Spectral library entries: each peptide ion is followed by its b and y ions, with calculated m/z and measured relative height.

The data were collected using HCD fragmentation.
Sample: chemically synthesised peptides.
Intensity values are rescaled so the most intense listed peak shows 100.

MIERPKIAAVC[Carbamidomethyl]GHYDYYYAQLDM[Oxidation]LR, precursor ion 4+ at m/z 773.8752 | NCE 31
175.119	26	y1
245.132	11	b2
288.203	11	y2
396.208	4	y6++
435.238	19	y3
530.276	11	b4
550.265	59	y4
581.289	63	b15+++
627.328	11	b5
635.643	26	b16+++
663.349	70	y5
732.384	22	b13++
755.423	15	b6
791.408	59	y6
813.916	22	b14++
848.412	7	b21+++
862.445	63	y7
868.507	7	b7
871.429	74	b15++
912.406	7	y14++
952.961	93	b16++
1025.508	33	y8
1034.493	100	b17++
1109.650	7	b10
1116.024	19	b18++
1151.543	19	b19++
1215.572	11	b20++

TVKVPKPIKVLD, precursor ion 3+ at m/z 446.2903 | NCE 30
134.045	22	y1
201.123	43	b2
247.129	27	y2
327.221	6	b6++
329.218	10	b3
342.718	100	y6++
375.747	3	b7++
406.766	4	y7++
428.287	53	b4
455.292	34	y8++
474.292	28	y4
496.337	3	b9++
504.826	10	y9++
525.340	9	b5
545.871	4	b10++
568.874	36	y10++
587.376	16	y5
618.408	5	y11++
684.429	82	y6
909.577	33	y8
1008.645	3	y9

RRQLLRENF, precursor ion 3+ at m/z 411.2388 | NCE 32
157.108	65	b2++
166.086	100	y1
221.138	44	b3++
277.680	41	b4++
280.129	12	y2
313.210	35	b2
334.222	74	b5++
412.272	18	b6++
476.794	76	b7++
533.815	12	b8++
565.273	32	y4
667.436	9	b5
678.357	53	y5
791.441	35	y6
919.500	26	y7